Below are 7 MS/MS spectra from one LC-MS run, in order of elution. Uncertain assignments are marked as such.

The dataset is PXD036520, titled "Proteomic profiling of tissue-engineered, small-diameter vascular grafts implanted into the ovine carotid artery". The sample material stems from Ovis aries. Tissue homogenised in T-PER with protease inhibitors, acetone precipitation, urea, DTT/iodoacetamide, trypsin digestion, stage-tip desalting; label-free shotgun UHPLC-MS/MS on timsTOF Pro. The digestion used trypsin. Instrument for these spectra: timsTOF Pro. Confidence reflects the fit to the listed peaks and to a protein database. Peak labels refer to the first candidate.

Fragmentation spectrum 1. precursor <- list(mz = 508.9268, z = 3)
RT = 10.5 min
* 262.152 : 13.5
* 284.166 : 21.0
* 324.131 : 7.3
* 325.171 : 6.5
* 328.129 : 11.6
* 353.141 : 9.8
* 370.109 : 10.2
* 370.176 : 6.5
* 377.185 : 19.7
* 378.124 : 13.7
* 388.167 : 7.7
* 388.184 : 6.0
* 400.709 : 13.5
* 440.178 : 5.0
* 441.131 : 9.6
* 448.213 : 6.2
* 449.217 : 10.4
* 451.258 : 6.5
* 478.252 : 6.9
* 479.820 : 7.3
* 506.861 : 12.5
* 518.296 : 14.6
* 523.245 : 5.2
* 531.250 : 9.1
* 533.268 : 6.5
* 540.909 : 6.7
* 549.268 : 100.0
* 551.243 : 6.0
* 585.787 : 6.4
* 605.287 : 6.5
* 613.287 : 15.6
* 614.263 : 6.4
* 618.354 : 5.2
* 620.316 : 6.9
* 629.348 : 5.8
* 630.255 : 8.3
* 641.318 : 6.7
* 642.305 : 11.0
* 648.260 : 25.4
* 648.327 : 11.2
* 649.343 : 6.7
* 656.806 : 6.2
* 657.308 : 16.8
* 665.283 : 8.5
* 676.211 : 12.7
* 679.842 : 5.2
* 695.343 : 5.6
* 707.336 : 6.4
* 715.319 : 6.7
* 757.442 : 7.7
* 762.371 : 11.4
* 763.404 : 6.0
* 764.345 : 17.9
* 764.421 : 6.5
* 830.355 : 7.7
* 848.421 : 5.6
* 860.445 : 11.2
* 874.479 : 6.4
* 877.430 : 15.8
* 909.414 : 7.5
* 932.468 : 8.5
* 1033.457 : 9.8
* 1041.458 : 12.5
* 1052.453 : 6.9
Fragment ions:
- y5+, 549.268
- y3+, 377.185
- b8+, 877.430
- y11++, 613.287
- y2+, 262.152
- y7+, 762.371
- y6+, 648.327
- y5-H2O+, 531.250
- y4+, 448.213
- y12++, 656.806
- b7+, 763.404
Sequences that fit: {"IVSGKDYNVTAN[Deamidated]SR": "98%"}

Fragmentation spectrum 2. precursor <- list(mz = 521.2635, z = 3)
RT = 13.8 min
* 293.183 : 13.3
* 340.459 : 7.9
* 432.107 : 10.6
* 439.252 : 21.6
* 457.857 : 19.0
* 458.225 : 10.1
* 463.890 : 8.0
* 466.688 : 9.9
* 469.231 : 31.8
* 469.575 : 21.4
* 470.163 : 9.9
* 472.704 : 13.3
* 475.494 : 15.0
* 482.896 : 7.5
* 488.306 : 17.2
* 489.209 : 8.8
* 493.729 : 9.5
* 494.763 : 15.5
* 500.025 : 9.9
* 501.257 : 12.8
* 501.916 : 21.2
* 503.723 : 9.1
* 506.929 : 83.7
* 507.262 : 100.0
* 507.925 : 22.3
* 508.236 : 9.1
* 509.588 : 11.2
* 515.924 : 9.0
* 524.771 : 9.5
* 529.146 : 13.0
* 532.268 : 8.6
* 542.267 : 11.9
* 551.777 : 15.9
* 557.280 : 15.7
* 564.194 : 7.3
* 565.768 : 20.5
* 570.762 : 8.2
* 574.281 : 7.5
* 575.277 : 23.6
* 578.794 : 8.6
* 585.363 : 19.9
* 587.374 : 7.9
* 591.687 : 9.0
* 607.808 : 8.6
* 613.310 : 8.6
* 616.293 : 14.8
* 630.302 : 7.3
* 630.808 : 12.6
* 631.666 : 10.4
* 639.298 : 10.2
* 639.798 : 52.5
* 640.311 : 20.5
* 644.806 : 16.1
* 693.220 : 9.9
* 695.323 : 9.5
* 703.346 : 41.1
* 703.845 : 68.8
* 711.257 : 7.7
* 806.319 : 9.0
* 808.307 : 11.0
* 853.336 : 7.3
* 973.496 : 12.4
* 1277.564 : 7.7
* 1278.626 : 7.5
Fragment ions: -
Sequences that fit: not identified

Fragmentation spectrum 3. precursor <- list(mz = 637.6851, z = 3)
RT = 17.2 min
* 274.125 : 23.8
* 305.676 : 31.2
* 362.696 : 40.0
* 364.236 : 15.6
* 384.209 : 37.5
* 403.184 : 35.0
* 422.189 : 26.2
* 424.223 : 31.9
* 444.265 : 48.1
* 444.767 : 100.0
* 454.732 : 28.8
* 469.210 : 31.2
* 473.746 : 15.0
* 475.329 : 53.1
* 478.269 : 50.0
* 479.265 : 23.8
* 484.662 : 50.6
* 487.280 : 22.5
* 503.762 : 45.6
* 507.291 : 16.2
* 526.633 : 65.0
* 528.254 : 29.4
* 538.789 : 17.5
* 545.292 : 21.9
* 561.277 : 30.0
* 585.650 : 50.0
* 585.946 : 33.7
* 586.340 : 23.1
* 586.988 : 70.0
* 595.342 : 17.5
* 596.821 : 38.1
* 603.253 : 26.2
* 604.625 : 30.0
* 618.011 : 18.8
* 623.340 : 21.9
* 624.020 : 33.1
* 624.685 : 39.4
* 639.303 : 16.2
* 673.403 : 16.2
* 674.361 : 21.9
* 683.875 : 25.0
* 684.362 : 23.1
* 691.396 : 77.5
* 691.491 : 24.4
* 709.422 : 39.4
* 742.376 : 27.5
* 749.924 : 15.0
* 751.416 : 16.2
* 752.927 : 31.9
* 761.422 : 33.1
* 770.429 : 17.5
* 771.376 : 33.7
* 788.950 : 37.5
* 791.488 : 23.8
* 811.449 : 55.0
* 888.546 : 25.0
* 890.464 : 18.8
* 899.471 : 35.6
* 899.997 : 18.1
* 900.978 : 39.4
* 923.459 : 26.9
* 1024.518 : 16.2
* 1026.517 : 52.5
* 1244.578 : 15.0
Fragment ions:
- y6+, 691.396
- y4+, 475.329
- y8++, 444.265
- b8-H2O++, 503.762
- y15++, 899.471
- y13-NH3++, 761.422
- b7+, 923.459
- b2+, 274.125
- b5+, 623.340
- y6-NH3+, 674.361
- y15-H2O++, 890.464
- a5+, 595.342
- b8+, 1024.518
Sequences that fit: {"LC[Carbamidomethyl]VLHEK[Carbamyl]TPVSEKVTK": "35%", "other": "65%"}

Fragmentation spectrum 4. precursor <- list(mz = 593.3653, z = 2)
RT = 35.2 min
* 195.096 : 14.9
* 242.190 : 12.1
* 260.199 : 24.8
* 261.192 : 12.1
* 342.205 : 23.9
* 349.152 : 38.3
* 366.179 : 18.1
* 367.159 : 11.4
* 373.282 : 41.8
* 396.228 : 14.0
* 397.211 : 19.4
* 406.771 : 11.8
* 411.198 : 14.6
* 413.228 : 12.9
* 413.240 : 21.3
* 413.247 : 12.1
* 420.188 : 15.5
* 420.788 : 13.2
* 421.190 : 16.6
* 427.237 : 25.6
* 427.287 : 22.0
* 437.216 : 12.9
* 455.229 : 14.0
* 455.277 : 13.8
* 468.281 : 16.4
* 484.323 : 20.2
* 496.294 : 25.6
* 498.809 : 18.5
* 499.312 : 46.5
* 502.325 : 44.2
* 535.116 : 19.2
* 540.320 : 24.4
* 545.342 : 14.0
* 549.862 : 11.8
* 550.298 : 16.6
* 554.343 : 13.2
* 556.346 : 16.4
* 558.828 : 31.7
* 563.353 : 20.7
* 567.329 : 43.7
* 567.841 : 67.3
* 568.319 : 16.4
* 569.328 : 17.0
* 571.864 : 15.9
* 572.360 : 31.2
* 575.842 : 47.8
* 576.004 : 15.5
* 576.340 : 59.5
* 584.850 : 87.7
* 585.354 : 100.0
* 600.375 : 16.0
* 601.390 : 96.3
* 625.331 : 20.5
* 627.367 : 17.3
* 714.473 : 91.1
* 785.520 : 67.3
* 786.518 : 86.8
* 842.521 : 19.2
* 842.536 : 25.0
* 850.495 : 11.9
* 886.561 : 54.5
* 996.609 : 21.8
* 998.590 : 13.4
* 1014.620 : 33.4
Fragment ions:
- b5+, 585.354
- y5+, 601.390
- y6+, 714.473
- precursor-NH3++, 584.850
- y4+, 502.325
- b5-H2O+, 567.329
- y3+, 373.282
- y2+, 260.199
- internal LVQ[Deamidated], 342.205
- b5-NH3+, 568.319
- b4-NH3+, 455.229
Sequences that fit: {"LNMILVQ[Deamidated]ILK": "95%"}

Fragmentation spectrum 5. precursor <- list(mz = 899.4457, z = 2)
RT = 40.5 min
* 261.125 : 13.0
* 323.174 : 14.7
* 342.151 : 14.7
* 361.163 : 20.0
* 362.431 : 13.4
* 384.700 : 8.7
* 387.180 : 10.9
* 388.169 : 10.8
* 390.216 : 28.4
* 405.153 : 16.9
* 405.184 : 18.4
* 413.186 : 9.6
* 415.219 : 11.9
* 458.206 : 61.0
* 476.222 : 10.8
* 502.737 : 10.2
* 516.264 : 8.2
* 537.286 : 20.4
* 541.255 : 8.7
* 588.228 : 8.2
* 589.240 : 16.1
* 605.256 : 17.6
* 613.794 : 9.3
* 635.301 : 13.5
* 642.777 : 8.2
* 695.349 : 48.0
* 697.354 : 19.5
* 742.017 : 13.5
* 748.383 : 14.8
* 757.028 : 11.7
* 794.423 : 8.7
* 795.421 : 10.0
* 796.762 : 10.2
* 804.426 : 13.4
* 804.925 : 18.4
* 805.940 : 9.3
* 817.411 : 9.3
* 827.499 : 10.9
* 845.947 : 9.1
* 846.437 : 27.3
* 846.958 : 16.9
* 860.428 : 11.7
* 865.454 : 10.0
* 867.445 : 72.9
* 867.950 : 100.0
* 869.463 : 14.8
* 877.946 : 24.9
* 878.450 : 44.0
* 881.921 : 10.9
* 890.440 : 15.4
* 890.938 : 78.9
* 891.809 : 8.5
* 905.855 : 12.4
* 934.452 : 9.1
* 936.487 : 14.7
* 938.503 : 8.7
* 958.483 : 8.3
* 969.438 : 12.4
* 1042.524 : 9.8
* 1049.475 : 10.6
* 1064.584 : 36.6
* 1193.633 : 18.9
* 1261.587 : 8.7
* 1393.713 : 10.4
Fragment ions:
- precursor-CH4SO++ iso1, 867.950
- precursor-NH3++, 890.938
- precursor-CH4SO++, 867.445
- b4-H2O+, 458.206
- y6+, 695.349
- y10+, 1064.584
- y3+, 390.216
- y4+, 537.286
- y13++, 697.354
- y11+, 1193.633
- b3+, 405.184
- y15++ iso1, 804.925
- b5+, 605.256
- precursor-H2O++, 890.440
- y9+, 936.487
- y15++, 804.426
- internal LTAE, 415.219
- b4+, 476.222
- y13+, 1393.713
- b9++, 502.737
- y15-H2O++, 795.421
- y8+, 865.454
- y7+, 794.423
- b12+, 1261.587
Sequences that fit: {"[Carbamyl]-M[Oxidation]LTAEEKAAVTGFWGK": "90%"}

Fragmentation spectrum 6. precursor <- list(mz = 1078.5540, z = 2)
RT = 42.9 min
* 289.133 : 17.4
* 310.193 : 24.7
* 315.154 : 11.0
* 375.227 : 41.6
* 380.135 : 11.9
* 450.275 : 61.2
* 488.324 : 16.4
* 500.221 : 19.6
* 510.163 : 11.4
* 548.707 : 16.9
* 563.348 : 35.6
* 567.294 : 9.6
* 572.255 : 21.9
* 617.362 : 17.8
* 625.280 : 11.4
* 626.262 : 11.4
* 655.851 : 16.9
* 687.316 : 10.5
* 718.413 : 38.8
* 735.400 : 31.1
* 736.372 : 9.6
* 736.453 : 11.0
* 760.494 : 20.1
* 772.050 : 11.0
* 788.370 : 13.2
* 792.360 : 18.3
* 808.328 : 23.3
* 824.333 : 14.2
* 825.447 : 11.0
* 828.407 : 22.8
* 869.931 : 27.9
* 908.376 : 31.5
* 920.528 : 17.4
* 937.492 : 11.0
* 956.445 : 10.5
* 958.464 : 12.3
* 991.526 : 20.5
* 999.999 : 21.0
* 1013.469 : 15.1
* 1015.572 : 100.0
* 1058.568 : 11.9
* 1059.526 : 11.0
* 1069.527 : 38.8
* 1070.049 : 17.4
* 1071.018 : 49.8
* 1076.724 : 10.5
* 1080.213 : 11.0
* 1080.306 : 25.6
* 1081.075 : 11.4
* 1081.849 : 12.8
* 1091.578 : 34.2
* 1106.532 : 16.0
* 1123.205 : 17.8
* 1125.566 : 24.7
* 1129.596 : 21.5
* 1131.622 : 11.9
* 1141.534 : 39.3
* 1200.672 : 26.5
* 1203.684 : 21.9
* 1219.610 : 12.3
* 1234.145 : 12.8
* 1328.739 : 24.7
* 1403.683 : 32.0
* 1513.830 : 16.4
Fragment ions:
- y9+, 1015.572
- b11+, 1141.534
- y6+, 718.413
- y11+, 1200.672
- y12+, 1328.739
- b8+, 828.407
- b4+, 500.221
- y5+, 617.362
- precursor-NH3++, 1070.049
- y12-H2O++, 655.851
- y4+, 488.324
- b6-H2O+, 626.262
- b9+, 956.445
Sequences that fit: {"C[Pyro-carbamidomethyl]KDIGSALQANPSLTELSLR": "35%", "other": "65%"}

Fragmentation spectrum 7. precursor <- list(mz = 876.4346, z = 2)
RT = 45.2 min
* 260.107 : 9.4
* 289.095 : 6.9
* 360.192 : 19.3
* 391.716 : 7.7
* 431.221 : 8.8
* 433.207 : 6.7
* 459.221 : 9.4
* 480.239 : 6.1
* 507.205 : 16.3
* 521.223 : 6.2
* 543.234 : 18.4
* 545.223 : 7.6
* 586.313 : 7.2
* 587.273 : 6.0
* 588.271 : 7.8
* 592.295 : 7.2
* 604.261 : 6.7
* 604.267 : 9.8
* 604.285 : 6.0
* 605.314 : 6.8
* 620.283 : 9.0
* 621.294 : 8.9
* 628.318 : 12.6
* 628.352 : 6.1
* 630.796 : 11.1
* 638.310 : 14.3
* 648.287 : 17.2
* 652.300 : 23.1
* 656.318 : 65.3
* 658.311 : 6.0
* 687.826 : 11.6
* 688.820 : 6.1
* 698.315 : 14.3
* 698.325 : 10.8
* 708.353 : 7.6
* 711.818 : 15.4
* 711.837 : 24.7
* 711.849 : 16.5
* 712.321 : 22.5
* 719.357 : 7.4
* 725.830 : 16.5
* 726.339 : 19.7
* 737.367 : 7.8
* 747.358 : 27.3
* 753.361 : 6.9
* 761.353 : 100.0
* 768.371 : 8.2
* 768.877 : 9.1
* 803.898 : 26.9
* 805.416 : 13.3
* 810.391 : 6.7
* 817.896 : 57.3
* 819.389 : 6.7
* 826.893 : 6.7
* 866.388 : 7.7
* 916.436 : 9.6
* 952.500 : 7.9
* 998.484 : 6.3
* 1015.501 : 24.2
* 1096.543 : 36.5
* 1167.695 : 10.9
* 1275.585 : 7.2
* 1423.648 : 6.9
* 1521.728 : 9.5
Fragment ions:
- b12++, 761.353
- b5+, 656.318
- b13++, 817.896
- y9+, 1096.543
- b8+, 1015.501
- b10++, 652.300
- internal PYV, 360.192
- b4+, 543.234
- b11++, 725.830
- internal C[Carbamidomethyl]QFA, 507.205
- b5-H2O+, 638.310
- b7+, 916.436
- internal VC[Carbamidomethyl], 260.107
- b9++, 588.271
- y6+, 737.367
- internal C[Carbamidomethyl]Q, 289.095
- b8-NH3+, 998.484
Sequences that fit: {"C[Pyro-carbamidomethyl]RDKLPYVC[Carbamidomethyl]QFAIV": "70%", "other": "30%"}